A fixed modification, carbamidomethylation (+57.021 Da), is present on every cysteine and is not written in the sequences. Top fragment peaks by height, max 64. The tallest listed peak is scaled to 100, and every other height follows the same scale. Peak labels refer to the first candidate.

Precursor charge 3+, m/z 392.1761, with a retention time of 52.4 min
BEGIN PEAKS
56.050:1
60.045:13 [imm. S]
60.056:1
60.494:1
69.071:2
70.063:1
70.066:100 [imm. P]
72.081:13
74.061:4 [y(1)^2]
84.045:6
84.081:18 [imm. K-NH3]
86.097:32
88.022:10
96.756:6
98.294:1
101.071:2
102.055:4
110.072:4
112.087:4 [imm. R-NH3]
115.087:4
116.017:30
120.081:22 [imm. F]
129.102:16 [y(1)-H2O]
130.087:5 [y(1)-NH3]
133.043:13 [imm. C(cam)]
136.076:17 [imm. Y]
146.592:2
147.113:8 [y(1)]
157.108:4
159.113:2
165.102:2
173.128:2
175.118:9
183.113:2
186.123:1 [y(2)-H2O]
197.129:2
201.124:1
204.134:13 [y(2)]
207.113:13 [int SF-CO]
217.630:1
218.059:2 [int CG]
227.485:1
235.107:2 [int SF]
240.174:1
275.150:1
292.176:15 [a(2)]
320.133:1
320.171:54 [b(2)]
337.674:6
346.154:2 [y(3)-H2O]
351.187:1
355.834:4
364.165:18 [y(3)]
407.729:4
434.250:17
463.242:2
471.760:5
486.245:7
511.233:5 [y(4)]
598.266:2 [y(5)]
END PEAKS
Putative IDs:
1. RYPCSFCGK	99%
Mods: only the fixed ones; Formula: C50H75N15O14S2; Theoretical neutral mass: 1173.5059 Da; Matched intensity: 64%; Cleavages seen: 6 of 8; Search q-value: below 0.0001; Protein match: Ribosomal protein L37a (TRIADDRAFT_35714, B3RT83); Position in protein: 36-44

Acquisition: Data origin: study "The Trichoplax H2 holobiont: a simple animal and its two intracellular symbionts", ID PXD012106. The sample was obtained from Trichoplax sp. H2. Experimental condition: material: whole animals. Proteolysis: trypsin. Spectra from Q Exactive, fragmentation method HCD.